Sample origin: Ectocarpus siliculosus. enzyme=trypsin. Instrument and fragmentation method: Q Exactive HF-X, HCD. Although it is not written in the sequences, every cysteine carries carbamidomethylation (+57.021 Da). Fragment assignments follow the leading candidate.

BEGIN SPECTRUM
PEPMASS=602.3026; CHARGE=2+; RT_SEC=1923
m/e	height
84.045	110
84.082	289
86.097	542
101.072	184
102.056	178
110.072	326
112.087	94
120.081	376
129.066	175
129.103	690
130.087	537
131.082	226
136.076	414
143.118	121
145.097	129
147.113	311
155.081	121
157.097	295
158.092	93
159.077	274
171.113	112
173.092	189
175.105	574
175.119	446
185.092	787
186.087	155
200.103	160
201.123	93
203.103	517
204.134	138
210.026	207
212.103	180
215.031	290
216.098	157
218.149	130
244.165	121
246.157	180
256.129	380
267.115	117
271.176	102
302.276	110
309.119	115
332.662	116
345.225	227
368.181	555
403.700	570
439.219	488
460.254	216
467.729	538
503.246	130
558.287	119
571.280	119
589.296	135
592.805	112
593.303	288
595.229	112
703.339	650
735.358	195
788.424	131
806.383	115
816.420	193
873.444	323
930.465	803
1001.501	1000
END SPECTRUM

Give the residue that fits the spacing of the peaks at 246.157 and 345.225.
Gap: 99.068 | Match: valine (V) | Residue mass: 99.068

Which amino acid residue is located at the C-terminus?
Arginine, R.

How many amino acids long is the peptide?
Residues: 12.

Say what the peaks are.
imm. E-H2O at 84.045 | imm. L/I at 86.097 | internal-AG-CO at 101.072 | imm. E at 102.056 | imm. R-NH3 at 112.087 | internal-AG at 129.066 | internal-GL-CO at 143.118 | internal-TA-CO at 145.097 | internal-TA-H2O at 155.081 | y1-NH3+ at 158.092 | internal-GL at 171.113 | internal-TA at 173.092 | y1+ at 175.119 | b2-H2O+ at 185.092 | internal-AGG at 186.087 | b2+ at 203.103 | y2+ at 246.157 | b3-H2O+ at 256.129 | y3+ at 345.225 | y4+ at 460.254 | y5-H2O+ at 571.280 | y5+ at 589.296 | precursor-H2O++ at 593.303 | y6+ at 703.339 | y7+ at 816.420 | y8+ at 873.444 | y9+ at 930.465 | y10+ at 1001.501

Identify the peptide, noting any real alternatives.
TTAGGLNEDVAR - near certain, 99%

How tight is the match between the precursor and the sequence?
The error is +1.3 ppm, given a calculated m/z of 602.3018.